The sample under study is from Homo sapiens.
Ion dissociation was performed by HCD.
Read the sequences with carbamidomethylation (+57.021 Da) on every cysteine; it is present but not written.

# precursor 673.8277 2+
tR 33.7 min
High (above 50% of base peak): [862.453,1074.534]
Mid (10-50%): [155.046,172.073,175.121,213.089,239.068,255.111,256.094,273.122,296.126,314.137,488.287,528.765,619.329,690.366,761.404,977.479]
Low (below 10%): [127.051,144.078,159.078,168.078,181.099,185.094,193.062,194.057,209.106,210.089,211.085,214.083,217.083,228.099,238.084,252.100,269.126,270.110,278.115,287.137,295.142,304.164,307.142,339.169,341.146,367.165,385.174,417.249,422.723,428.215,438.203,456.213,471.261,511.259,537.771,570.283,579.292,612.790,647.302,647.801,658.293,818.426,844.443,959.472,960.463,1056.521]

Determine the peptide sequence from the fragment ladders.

The precursor's neutral mass is 1345.641 Da, given m/z 673.8277 and charge 2+.

y fragments, read from the C-terminus, starting with one water and one proton (19.018):
y1 175.121: +156.103 = R
y2 304.164: +129.043 = E
y3 417.249: +113.085 = L/I
y4 488.287: +71.038 = A
y5 619.329: +131.042 = M
y6 690.366: +71.037 = A
y7 761.404: +71.038 = A
y8 862.453: +101.049 = T
y9 977.479: +115.026 = D
y10 1074.534: +97.055 = P
Step from the final y ion to the whole peptide (MH+): 272.11 = an open gap

b-ion series, N-terminus onward, starting at 1.007 (a proton):
b2 172.073: +171.066 = a gap that may be G + N (this step gives no order)
b3 273.122: +101.049 = T

That gives (171.066 Da)TPDTAAMALER; these steps do not settle the rest. Mass does not tell L from I, so L stands for either.

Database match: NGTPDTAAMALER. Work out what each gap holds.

NG accounts for the 171.066 gap (calc. 171.064).
Its calculated mass is 1345.630 Da, and the precursor gives 1345.641.

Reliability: confident
Marked peaks: [(1074.53, "y10"), (862.45, "y8"), (690.37, "y6"), (761.40, "y7"), (619.33, "y5"), (256.09, "b3-NH3"), (977.48, "y9"), (172.07, "b2"), (273.12, "b3"), (488.29, "y4"), (213.09, "int(PD)"), (255.11, "b3-H2O"), (296.13, "int(TPD-H2O)"), (175.12, "y1"), (314.14, "int(TPD)"), (155.05, "b2-NH3"), (528.77, "y10-H2O^2+"), (159.08, "int(GT)"), (185.09, "int(PD-CO)"), (537.77, "y10^2+"), (417.25, "y3"), (959.47, "y9-H2O"), (1056.52, "y10-H2O"), (304.16, "y2"), (579.29, "y11-H2O^2+"), (456.21, "int(PDTAA)"), (422.72, "y8-H2O^2+"), (385.17, "int(PDTA)"), (287.14, "y2-NH3"), (217.08, "int(DT)"), (144.08, "a2"), (471.26, "y4-NH3"), (844.44, "y8-H2O")]